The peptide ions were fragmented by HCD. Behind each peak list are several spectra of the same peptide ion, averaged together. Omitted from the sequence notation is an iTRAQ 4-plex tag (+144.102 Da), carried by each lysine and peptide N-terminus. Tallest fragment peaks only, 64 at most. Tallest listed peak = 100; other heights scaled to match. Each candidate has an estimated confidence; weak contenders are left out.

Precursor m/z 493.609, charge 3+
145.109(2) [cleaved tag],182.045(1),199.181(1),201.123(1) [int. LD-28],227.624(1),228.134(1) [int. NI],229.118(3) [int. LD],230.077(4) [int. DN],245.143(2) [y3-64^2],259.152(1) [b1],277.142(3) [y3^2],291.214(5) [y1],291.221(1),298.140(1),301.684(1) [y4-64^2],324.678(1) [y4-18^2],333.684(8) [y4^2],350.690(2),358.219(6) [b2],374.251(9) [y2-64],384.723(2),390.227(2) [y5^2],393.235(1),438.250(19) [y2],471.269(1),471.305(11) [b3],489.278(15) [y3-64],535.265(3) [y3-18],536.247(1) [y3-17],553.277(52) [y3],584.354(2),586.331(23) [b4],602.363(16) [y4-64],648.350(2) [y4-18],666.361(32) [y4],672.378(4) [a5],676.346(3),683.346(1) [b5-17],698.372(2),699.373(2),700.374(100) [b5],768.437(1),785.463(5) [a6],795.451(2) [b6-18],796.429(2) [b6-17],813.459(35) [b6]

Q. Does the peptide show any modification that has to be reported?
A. Yes. Modification(s): oxidation on M9.

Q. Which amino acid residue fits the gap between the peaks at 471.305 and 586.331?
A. With a residue mass of 115.027, aspartate (D) matches the gap of 115.026.

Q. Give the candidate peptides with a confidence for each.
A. NVLDNILDM(+15.99)K, 0.99

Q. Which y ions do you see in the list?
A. y1, y2, y3, y4 and y5.